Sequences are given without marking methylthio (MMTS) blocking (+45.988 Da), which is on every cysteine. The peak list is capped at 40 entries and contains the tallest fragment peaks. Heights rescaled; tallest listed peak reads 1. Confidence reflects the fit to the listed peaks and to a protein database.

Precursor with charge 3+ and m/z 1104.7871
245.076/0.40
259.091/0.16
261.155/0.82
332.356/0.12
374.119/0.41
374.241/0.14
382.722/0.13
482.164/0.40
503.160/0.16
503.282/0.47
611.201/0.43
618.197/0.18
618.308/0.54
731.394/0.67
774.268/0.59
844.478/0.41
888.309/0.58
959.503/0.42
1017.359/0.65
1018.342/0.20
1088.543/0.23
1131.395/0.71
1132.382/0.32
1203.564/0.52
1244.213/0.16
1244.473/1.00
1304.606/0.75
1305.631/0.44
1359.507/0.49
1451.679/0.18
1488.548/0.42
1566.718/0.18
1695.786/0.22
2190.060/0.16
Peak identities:
int(DE) 245.076
int(EE) 259.091
y2 261.155
int(DEE) 374.119
y3 374.241
b5 482.164
int(DEEE) 503.160
y4 503.282
b6 611.201
y5 618.308
y6 731.394
b7 774.268
y7 844.478
b8 888.309
y8 959.503
b9 1017.359
y9 1088.543
b10 1131.395
y10 1203.564
b11 1244.473
y11 1304.606
b12 1359.507
y12 1451.679
b13 1488.548
y13 1566.718
Potential peptides: {"HGDGDEYNENIDEEEDFTDEDLLDEINK": 0.99}
PTMs: none
Elemental formula: C137H198N34O62
Calculated monoisotopic mass: 3311.3386 Da
Mass error: +0.3 ppm
Intensity explained: 86%
Bond coverage: 21 of 27
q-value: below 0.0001
Taxon: Saccharomyces cerevisiae
Order not shown by the fragments: H1-D5, N27-K28

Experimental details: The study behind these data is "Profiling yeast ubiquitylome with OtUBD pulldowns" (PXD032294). Sample organism: Saccharomyces cerevisiae. Experimental condition: material: whole cell lysate, affinity pulldown eluate; medium: YPD; time: mid-exponential phase. The proteins underwent trypsin digestion. Data were collected on Q Exactive.